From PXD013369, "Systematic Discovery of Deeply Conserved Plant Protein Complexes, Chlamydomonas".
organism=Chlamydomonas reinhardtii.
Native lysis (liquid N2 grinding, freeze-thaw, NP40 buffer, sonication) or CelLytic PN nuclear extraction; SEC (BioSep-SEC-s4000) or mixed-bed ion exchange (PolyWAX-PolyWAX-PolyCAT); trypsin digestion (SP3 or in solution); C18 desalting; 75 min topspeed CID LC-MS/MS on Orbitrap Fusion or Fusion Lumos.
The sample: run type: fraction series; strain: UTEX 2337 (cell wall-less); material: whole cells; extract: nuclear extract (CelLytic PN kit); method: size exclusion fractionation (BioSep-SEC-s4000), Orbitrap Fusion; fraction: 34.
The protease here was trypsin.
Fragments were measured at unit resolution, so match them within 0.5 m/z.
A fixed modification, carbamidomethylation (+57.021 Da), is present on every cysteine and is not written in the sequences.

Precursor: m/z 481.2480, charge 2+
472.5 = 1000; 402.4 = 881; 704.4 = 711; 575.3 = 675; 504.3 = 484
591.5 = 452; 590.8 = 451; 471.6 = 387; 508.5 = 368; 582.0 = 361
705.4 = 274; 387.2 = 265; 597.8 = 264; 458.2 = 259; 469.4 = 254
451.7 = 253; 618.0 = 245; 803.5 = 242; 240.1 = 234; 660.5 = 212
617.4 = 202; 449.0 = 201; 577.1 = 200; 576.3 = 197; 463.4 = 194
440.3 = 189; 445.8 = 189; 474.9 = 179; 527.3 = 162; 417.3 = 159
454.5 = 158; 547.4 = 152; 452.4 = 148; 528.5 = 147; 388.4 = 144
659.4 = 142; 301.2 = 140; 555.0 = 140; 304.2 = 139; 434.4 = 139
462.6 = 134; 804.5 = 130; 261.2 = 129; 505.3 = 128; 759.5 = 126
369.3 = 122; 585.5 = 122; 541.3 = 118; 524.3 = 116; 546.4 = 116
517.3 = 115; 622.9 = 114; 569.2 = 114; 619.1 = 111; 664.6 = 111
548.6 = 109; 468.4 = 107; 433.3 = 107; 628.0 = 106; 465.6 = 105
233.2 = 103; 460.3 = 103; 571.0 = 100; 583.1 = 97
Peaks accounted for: 304.2 (y(2) +ER) | 417.3 (y(3) +L) | 504.3 (y(4) +S) | 575.3 (y(5) +A) | 704.4 (y(6) +E) | 803.5 (y(7) +V) | 402.4 (y(7)++) | 445.8 (y(8)++ +S) | 387.2 (b(4)) | 458.2 (b(5) +A) | 240.1 (b(3)-H2O) | 527.3 (b(6)-H2O) | 472.5 (precursor-H2O++) | 505.3 (y(4) 13C) | 576.3 (y(5) 13C) | 705.4 (y(6) 13C) | 804.5 (y(7) 13C)
Peptide call: ASVEASLER [99%]
Formula: C39H68N12O16
Precursor error: -6.4 ppm
Intensity explained: 43%
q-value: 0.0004
Precursor neutral mass: 960.481 Da
Order not fixed by the main ion series: E8-R9